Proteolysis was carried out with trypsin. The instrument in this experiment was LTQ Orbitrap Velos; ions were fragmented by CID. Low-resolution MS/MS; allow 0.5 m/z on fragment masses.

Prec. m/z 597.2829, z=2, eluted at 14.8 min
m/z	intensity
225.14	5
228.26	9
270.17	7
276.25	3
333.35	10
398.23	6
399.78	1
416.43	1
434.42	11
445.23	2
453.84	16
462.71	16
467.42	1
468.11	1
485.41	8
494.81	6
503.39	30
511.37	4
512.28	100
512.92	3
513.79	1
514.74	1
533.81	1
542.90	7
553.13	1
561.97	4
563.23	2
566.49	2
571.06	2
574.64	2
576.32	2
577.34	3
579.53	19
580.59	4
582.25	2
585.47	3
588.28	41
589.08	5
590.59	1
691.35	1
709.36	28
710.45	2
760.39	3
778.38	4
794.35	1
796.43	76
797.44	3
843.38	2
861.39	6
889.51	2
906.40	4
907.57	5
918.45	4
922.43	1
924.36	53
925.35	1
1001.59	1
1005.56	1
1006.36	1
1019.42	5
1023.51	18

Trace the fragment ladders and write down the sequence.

A precursor at m/z 597.2829 with charge 2+ means a neutral mass of 1192.551 Da.

y ions read from the C-terminal end; the starting point is water plus a proton (19.018):
y2 276.25: +257.23 = a mass that would fit A + W, or C(+57.02) + P, or E + K/Q, or R + T
y3 333.35: +57.10 = G
y4 434.42: +101.07 = T
y6 709.36: +274.94 = a mass that would fit C(+57.02) + D, or F + K/Q, or K/Q + M(+15.99)
y7 796.43: +87.07 = S
y8 924.36: +127.93 = K/Q
y9 1023.51: +99.15 = V
Remaining mass between the last y ion and MH+: 170.05 = a mass that would fit A + V, or G + L/I

Start at 1.007 (a proton) and follow the b series from the N-terminus:
b(n) 270.17: +269.16 = a mass that would fit L/I + R
b(n) 398.23: +128.06 = K/Q
b(n) 485.41: +87.18 = S
b(n) 760.39: +274.98 = a mass that would fit C(+57.02) + D, or F + K/Q, or K/Q + M(+15.99)
b(n) 861.39: +101.00 = T
b(n) 918.45: +57.06 = G
b(n) 1019.42: +100.97 = T
Beyond the last b ion, up to the whole peptide (MH+, less water): 156.13 = R

These steps get as far as [170.05 Da]V(K/Q)S[274.98 Da]TGTR, leaving the gaps open.

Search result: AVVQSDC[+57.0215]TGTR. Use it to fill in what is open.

170.05: AV, 170.106 by calculation
274.98: DC[+57.0215], 275.058 by calculation
Peptide mass: 1192.551 Da (calculated).

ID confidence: very high
Peak labels:
b3	270.17
y2	276.25
y3	333.35
b4	398.23
y4	434.42
y8-H2O^2+	453.84
y8^2+	462.71
b5	485.41
y9-H2O^2+	503.39
y9^2+	512.28
y10^2+	561.97
y5-H2O	576.32
y5-NH3	577.34
precursor-H2O^2+	588.28
y6	709.36
y6 isotope	710.45
b7	760.39
y7-H2O	778.38
y7	796.43
y7 isotope	797.44
b8-H2O	843.38
b8	861.39
y8-H2O	906.40
b9	918.45
y8	924.36
y8 isotope	925.35
b10	1019.42
y9	1023.51